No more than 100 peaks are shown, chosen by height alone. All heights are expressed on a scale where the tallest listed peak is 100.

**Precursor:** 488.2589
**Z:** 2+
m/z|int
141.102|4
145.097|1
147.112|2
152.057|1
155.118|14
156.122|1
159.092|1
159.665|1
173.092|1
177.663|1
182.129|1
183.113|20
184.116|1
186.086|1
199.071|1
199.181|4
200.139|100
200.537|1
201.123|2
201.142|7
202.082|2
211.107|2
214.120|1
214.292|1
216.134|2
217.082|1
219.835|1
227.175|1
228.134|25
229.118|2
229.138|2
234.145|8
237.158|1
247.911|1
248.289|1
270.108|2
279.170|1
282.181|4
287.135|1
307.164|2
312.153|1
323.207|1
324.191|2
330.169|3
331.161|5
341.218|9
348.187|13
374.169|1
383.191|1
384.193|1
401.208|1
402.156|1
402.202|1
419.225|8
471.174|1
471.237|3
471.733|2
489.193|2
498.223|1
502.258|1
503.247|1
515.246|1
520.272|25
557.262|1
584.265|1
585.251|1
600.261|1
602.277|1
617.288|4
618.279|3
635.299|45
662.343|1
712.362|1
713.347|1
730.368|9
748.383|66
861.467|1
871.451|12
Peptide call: NLLDTANSK (almost certain)
Theoretical neutral mass: 974.5033 Da | Precursor error: -0.0 ppm | Matched intensity: 81% | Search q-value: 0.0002 | From protein: AMPK1_CBM domain-containing protein (CELE_F46H5.7, H2L049) | Residues: 413-421 | Species: Caenorhabditis elegans | Neutral mass: 974.503 Da | Stretches of unproven order: none
Peaks accounted for:
147.112 → y1
234.145 → y2
348.187 → y3
419.225 → y4
520.272 → y5
635.299 → y6
748.383 → y7
861.467 → y8
228.134 → b2
341.218 → b3
216.134 → y2-H2O
331.161 → y3-NH3
402.202 → y4-NH3
502.258 → y5-H2O
503.247 → y5-NH3
617.288 → y6-H2O
618.279 → y6-NH3
730.368 → y7-H2O
211.107 → b2-NH3
323.207 → b3-H2O
324.191 → b3-NH3
200.139 → a2
145.097 → internal-TA-CO
173.092 → internal-TA
186.086 → internal-AN
199.071 → internal-DT-H2O
199.181 → internal-LL-CO
201.123 → internal-LD-CO
202.082 → internal-NS
217.082 → internal-DT
227.175 → internal-LL
229.118 → internal-LD
287.135 → internal-TAN
374.169 → internal-TANS
201.142 → a2 isotope
229.138 → b2 isotope

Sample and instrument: Species: Caenorhabditis elegans. Sample details: material: whole worm lysate, RNA bait pulldown; time: gravid adult; medium: NGM plates with E. coli HB101. Proteins were digested with trypsin. The instrument was Q Exactive. Note that fragments of known charge are reported as if singly charged.